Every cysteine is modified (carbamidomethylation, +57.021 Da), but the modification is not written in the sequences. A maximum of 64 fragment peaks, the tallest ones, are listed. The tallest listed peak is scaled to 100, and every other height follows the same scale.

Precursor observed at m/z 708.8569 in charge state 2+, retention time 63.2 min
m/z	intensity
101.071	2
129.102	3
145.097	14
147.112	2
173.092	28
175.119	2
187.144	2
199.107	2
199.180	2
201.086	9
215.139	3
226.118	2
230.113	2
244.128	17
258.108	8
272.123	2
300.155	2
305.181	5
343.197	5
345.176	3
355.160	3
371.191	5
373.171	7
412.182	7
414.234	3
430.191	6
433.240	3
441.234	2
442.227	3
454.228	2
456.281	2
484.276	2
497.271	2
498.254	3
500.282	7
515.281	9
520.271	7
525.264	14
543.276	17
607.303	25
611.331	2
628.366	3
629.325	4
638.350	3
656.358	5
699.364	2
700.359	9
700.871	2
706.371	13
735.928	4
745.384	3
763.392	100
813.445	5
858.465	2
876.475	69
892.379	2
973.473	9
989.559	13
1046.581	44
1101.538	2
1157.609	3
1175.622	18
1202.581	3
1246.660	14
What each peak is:
ion	m/z
y1 +R	175.119
y4 +PVE	500.282
y5 +E	629.325
y6 +A	700.359
y7 +L	813.445
y8 +C	973.473
y9 +Q	1101.538
y10 +T	1202.581
b2 +LT	215.139
a2	187.144
imm. Q	101.071
Shortlist:
  LTTQCLAEPVER (confidence 90%)
PTMs: only the fixed ones | Molecular formula: C59H101N17O21S | Calculated monoisotopic mass: 1415.7079 Da | Cleavages seen: 8 of 11 | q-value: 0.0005

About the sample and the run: The protease used was trypsin. Precursors were fragmented using HCD; instrument: Orbitrap Exploris 480.